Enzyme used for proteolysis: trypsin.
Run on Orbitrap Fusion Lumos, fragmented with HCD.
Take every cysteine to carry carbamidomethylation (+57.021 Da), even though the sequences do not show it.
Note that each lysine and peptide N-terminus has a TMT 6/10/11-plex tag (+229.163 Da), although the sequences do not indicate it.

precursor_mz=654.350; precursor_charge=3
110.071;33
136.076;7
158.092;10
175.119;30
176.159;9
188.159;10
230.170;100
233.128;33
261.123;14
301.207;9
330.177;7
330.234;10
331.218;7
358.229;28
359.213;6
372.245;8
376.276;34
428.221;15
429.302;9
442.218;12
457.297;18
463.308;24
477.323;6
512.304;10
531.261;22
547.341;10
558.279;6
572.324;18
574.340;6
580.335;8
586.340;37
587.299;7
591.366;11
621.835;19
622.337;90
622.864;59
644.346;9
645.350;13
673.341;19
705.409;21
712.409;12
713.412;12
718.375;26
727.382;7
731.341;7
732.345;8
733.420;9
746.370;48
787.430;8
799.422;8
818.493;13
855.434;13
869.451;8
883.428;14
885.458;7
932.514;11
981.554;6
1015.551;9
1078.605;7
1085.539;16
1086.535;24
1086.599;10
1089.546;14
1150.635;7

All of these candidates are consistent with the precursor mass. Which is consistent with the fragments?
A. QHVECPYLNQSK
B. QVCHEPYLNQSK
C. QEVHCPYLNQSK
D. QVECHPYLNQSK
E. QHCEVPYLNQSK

Pick D, QVECHPYLNQSK.

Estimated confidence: 99%
Fragment matches:
H immonium 110.071
Y immonium 136.076
intact tag 230.170
a1 330.234
b1 358.229
y1 376.276
a2 429.302
b5^2+ 442.218
b2 457.297
y2 463.308
y3-NH3 574.340
b3 586.340
y3 591.366
y4 705.409
a4 718.375
b4 746.370
y5 818.493
a5 855.434
b5 883.428
y6 981.554
y7 1078.605